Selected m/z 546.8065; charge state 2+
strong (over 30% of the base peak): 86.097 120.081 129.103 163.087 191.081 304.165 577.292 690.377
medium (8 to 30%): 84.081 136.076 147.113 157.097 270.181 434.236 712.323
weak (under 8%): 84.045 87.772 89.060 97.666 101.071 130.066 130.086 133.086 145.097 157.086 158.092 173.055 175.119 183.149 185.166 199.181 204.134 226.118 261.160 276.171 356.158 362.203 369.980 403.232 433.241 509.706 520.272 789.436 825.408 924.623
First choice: [Carbamyl]-FLVIGSAGTGK (confident, 99%)
Calculated mass: 1091.5975 Da | Precursor mass error: +0.9 ppm | Matched intensity: 75% | Taxon: Homo sapiens | Observed mass: 1091.598 Da | Residues the ladder does not order: G8-T9
Fragment ions:
  84.08 Imm-K-NH3
  86.10 Imm-L/I
  120.08 Imm-F
  129.10 y1-H2O
  130.09 y1-NH3
  147.11 y1
  163.09 a1
  191.08 b1
  204.13 y2
  270.18 int(VIG)
  276.17 a2
  304.17 b2
  362.20 y4
  403.23 b3
  433.24 y5
  520.27 y6
  577.29 y7
  690.38 y8

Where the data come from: Sample origin: Homo sapiens. Sample details: material: lung tissue; clinical group: lung squamous cell carcinoma tumor; method: label-free LC-MS/MS, Q Exactive, basic reversed-phase fractionation; fraction: bRPLC fraction 07. Digestion: trypsin. Note that fragmentation was by HCD.